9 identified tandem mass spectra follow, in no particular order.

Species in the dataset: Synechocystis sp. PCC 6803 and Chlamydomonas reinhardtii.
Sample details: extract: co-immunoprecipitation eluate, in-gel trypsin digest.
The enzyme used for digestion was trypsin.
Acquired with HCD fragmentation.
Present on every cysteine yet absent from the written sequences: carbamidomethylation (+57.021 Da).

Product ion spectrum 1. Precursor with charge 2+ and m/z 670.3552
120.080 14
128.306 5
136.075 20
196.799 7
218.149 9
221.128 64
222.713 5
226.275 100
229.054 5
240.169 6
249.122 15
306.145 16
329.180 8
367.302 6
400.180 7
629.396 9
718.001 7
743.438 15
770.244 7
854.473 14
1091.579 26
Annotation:
mz,ion
218.15,y2 +AK
629.40,y6
743.44,y7 +N
1091.58,y10 +GYQ
249.12,b2 +TF
306.15,b3 +G
329.18,y3-NH3
854.47,y8-NH3
221.13,a2
120.08,imm(F)
136.08,imm(Y)
Peptide: TFGYQNGIIQAK
Match confidence: 90%

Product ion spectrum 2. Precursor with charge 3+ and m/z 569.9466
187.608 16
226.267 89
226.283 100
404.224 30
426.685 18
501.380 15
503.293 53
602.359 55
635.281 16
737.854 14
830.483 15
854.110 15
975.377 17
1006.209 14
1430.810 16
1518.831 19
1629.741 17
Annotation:
mz,ion
404.22,y4
503.29,y5 +V
602.36,y6 +V
830.48,y8 +DI
635.28,b7
975.38,b10-H2O
Peptide: QFSGSGANEDIVVASAR
Match confidence: 90%

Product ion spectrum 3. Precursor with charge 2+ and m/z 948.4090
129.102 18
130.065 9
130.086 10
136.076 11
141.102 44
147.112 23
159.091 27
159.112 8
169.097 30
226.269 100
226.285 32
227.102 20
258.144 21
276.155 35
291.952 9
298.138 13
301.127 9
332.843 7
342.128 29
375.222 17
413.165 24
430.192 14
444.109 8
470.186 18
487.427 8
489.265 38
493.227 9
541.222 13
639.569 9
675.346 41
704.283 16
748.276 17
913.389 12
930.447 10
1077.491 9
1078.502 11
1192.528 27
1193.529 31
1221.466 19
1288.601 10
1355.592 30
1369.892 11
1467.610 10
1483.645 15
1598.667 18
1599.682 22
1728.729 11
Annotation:
mz,ion
147.11,y1 +K
276.16,y2 +E
375.22,y3 +V
489.27,y4 +N
675.35,y5 +W
1077.49,y8 +ECI
1192.53,y9 +D
1355.59,y10 +Y
1483.65,y11 +Q
1598.67,y12 +D
169.10,b2 +AP
298.14,b3 +E
413.17,b4 +D
541.22,b5 +Q
704.28,b6 +Y
1221.47,b10
129.10,y1-H2O
130.09,y1-NH3
258.14,y2-H2O
930.45,y7-H2O
141.10,a2
227.10,PE internal
301.13,WN internal
342.13,PED internal
470.19,PEDQ internal
748.28,PEDQYD internal
136.08,imm(Y)
159.09,imm(W)
1078.50,y8 M+1
1193.53,y9 M+1
1599.68,y12 M+1
Peptide: APEDQYDECIWNVEK
Match confidence: 99%

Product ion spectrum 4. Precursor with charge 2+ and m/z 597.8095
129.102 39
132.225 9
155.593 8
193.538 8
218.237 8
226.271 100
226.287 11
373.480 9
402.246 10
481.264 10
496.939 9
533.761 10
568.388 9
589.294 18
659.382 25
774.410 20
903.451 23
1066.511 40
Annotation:
mz,ion
402.25,y3 +VQR
659.38,y5 +KE
774.41,y6 +D
903.45,y7 +E
1066.51,y8 +Y
533.76,y8^2+
589.29,precursor-NH3^2+
Peptide: KYEDKEVQR
Match confidence: 90%
Other contenders: KYEDEINKR - 10%
More than one sequence is compatible with the scan.

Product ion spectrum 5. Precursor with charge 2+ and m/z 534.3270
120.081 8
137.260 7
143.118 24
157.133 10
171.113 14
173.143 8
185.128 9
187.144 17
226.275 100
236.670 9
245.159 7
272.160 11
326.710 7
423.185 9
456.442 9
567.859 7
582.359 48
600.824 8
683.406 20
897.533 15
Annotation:
mz,ion
582.36,y6
683.41,y7 +T
897.53,y9 +TL
171.11,b2 +AV
272.16,b3 +T
143.12,a2
Peptide: AVTLTPGPLAK
Match confidence: 90%

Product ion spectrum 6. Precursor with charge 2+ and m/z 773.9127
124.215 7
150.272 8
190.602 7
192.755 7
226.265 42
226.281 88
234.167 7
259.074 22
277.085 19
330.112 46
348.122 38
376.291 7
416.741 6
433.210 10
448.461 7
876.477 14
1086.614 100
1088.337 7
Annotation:
mz,ion
876.48,y8
1086.61,y10 +PI
277.09,b2 +EM[Oxidation]
348.12,b3 +A
259.07,b2-H2O
330.11,b3-H2O
Peptide: EM[Oxidation]AIPISQQTAITK
Match confidence: 90%

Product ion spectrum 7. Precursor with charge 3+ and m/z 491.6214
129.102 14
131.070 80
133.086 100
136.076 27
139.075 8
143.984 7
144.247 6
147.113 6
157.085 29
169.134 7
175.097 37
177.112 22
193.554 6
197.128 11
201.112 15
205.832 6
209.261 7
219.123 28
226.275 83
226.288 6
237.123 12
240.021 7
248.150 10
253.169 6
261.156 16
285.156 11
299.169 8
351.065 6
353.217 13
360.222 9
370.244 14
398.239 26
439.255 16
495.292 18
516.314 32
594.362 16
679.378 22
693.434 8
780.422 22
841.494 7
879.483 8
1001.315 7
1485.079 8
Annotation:
mz,ion
147.11,y1 +K
261.16,y2 +N
360.22,y3 +V
516.31,y5 +GV
679.38,y6 +Y
780.42,y7 +T
879.48,y8 +V
299.17,b4
398.24,b5 +V
495.29,b6 +P
594.36,b7 +V
693.43,b8 +V
129.10,y1-H2O
370.24,a5
285.16,GGAV internal
136.08,imm(Y)
Peptide: LGGAVPVVTYGVVNK
Match confidence: 99%

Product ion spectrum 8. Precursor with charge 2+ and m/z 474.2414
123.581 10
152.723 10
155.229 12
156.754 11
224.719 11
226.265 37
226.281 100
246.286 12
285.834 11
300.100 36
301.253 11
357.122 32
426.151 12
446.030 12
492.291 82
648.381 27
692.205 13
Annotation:
mz,ion
492.29,y4
648.38,y6 +GV
300.10,b3 +[Gln->pyro-Glu]-QGM
357.12,b4 +G
Peptide: [Gln->pyro-Glu]-QGMGVGLFR
Match confidence: 90%

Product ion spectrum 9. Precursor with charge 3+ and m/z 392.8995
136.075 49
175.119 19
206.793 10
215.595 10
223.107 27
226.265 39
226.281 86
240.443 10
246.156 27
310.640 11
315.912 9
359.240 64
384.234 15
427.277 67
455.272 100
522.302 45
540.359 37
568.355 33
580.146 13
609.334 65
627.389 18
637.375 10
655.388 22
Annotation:
mz,ion
175.12,y1 +R
246.16,y2 +A
359.24,y3 +L
522.30,y4 +Y
609.33,y5 +S
384.23,b4
455.27,b5 +A
568.36,b6 +L
655.39,b7 +S
637.38,b7-H2O
427.28,a5
540.36,a6
627.39,a7
136.08,imm(Y)
Peptide: RLGGALSYLAR
Match confidence: 99%